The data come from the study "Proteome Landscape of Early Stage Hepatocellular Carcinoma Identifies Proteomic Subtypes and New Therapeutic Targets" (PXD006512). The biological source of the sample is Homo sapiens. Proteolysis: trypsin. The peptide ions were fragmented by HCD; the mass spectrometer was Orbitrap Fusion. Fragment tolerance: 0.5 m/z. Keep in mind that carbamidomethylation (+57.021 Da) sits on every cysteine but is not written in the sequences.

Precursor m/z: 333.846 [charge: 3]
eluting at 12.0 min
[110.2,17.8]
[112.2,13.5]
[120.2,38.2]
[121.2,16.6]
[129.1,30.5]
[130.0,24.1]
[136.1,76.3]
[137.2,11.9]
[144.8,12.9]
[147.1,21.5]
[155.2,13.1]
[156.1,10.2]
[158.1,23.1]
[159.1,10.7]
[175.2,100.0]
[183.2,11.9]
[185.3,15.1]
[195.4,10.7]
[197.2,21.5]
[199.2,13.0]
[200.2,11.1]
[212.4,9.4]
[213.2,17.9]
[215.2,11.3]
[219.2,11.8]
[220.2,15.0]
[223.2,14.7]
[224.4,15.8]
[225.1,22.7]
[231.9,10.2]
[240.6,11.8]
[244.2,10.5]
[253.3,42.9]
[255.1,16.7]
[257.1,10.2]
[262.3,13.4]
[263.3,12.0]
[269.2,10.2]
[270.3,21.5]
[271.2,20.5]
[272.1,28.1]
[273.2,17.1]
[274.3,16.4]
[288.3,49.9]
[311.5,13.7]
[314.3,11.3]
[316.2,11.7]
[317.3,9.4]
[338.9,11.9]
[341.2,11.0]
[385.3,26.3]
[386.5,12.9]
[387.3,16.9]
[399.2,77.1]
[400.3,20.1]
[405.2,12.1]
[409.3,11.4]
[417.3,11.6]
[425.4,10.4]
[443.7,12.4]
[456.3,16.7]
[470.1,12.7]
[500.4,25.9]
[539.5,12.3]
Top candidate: NNVPTTTPR
ID confidence: 0.60
Lower-ranked matches: something unlisted (0.40)
Observed mass: 998.516 Da
Peak annotations: 175.2 -> y1, 213.2 -> b4^2, 272.1 -> y2, 288.3 -> y5^2, 314.3 -> b6^2